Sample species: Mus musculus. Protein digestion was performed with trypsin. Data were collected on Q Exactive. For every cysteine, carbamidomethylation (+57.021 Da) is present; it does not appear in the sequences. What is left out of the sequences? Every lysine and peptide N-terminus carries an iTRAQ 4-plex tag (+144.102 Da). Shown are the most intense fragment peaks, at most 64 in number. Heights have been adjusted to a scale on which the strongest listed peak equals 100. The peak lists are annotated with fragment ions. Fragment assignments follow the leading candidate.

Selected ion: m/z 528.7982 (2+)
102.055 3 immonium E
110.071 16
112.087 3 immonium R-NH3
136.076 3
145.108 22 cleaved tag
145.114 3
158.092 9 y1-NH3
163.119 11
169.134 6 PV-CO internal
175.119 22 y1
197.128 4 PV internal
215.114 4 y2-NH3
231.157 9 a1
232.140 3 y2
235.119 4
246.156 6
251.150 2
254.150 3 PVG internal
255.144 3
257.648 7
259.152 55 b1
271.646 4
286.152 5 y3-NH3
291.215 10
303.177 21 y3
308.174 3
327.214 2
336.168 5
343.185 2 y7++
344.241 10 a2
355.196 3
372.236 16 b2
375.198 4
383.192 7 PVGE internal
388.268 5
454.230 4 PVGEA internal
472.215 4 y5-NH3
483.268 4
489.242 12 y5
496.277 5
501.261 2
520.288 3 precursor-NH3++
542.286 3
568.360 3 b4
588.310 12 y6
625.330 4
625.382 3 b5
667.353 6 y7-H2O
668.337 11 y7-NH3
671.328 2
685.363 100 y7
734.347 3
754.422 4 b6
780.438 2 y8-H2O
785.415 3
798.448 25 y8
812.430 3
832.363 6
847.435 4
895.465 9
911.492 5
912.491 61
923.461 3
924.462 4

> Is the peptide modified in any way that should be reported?
None.

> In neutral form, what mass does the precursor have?
Computed: 1055.582 Da. Method: (m/z − 1.00728) × 2.

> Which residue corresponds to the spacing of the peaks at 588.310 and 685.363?
The spacing comes out at 97.053. That corresponds to proline (P), residue mass 97.053.

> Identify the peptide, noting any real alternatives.
NLPVGEAGR [firm, 99%]

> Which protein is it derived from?
Catalase (Cat, P24270), residues 244 to 252.

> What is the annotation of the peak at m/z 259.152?
Ion b1 is the peak at m/z 259.152: the first residue (N), charge 1+.

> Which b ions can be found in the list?
b1, b2, b4, b5 and b6.

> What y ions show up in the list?
y1, y2, y3, y5, y6, y7 and y8.